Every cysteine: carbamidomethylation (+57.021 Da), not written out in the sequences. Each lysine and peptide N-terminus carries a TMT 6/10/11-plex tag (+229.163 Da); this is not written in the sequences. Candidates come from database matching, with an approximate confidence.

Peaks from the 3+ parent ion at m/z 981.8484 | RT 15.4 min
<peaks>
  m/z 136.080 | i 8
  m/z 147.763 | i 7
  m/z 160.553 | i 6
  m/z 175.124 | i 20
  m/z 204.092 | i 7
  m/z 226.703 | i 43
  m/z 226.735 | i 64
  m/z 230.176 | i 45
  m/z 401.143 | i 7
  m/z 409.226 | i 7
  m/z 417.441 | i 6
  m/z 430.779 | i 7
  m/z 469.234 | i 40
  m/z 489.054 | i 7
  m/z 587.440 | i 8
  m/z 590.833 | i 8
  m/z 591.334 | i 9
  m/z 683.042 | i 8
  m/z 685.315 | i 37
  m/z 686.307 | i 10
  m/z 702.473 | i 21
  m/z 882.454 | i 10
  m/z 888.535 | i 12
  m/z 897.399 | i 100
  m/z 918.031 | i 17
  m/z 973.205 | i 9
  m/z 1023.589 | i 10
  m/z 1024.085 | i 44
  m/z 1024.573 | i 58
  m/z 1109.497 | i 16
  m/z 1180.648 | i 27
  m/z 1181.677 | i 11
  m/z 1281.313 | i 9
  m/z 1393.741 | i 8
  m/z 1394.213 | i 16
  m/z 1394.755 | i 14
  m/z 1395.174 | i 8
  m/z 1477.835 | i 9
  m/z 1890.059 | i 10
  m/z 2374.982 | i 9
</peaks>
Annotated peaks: y1 +R 175.124; y3 +YM 469.234; y5 +TD 685.315; y7 +PD 897.399; y9 +PD 1109.497; y13^2 882.454; b1 +K 587.440; b2 +D 702.473; b4 +GE 888.535; b6 +YE 1180.648; b6^2 590.833; b10^2 918.031; b12^2 +PD 1024.085; imm. Y 136.080; intact tag 230.176; b6^2 M+1 591.334; y5 M+1 686.307; b12^2 M+1 1024.573
Proposed peptide: KDGEYEPAEKPDPDTDYMR, 0.99
Calculated monoisotopic mass: 2942.4576 Da; Error: +22.3 ppm; Explained intensity: 64%; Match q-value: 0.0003; Observed mass: 2942.523 Da; Stretches of unproven order: G3-E4, Y5-E6, P7-K10, P11-D12, P13-D14, T15-D16, Y17-M18

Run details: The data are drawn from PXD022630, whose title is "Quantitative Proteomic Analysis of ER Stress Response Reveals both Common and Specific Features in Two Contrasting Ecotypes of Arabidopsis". Species of origin: Arabidopsis thaliana. Sample details: material: whole seedlings. Peptides were produced with trypsin as the protease. Fragment spectra were generated by HCD and measured on Q Exactive.